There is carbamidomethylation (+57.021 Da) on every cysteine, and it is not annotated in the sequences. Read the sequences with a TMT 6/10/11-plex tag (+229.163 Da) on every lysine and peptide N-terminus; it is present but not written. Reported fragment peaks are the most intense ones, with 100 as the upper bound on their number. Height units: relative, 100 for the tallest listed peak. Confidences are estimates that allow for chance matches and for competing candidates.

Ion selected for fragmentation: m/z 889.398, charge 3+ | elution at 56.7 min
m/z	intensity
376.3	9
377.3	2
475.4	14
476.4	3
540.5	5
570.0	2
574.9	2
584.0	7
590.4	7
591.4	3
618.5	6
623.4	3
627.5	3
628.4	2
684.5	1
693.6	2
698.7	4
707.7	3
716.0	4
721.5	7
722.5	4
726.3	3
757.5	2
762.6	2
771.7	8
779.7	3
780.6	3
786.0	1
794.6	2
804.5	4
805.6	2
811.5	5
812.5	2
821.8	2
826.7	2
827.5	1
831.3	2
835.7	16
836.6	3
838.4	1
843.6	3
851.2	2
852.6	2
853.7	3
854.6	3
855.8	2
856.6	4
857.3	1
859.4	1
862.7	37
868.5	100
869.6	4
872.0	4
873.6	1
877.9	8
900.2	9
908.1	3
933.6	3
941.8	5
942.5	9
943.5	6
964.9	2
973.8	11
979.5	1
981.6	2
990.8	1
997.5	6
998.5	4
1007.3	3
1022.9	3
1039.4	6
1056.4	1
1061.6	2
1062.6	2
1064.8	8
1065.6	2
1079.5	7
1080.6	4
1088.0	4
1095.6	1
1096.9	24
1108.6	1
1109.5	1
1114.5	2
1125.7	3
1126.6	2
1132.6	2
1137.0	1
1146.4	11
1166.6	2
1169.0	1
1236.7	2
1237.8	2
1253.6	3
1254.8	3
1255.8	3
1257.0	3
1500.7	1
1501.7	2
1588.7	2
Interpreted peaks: 376.3 [y1]; 377.3 [y1 isotope]; 475.4 [y2]; 584.0 [b8^2]; 590.4 [y3]; 591.4 [y3 isotope]; 623.4 [b3]; 721.5 [y4]; 722.5 [y4 isotope]; 771.7 [b11^2]; 794.6 [y11^2]; 811.5 [b5]; 812.5 [b5 isotope]; 835.7 [b12^2]; 862.7 [y12^2]; 868.5 [y5]; 869.6 [y5 isotope]; 900.2 [b13^2]; 942.5 [b6]; 943.5 [b6 isotope]; 973.8 [b14^2]; 997.5 [y6]; 998.5 [y6 isotope]; 1079.5 [b7]; 1080.6 [b7 isotope]; 1096.9 [b16^2]; 1125.7 [y7]; 1126.6 [y7 isotope]; 1146.4 [b17^2]; 1500.7 [y10]; 1501.7 [y10 isotope]
Rank 1: TYEGMMHSSCQQEM(ox)MDVK, 90%; else TYEGMMHSSCQQEMM(ox)DVK, 5%
Calculated mass: 2665.1720 Da | Matched intensity: 64% | Bonds covered: 12 of 17 | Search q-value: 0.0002 | From protein: Acyl-protein thioesterase 1 (LYPLA1, O75608) | Observed mass: 2665.172 Da | Residues the ladder does not order: T1-E3, G4-M5, S9-Q11

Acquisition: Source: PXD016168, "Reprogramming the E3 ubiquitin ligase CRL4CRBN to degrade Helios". Sample: Homo sapiens. The sample: run type: fraction series; strain: Jurkat; material: cells; health: T-cell acute lymphoblastic leukemia cell line; time: 4 hours; tmt channels: vehicle (DMSO) x3, ALV1 1 µM, ALV2 1 µM; fraction: 9. Proteins were cut into peptides with trypsin. Instrument: Orbitrap Fusion Lumos (fragmentation by CID). The fragment scans are low resolution (about ±0.5 m/z).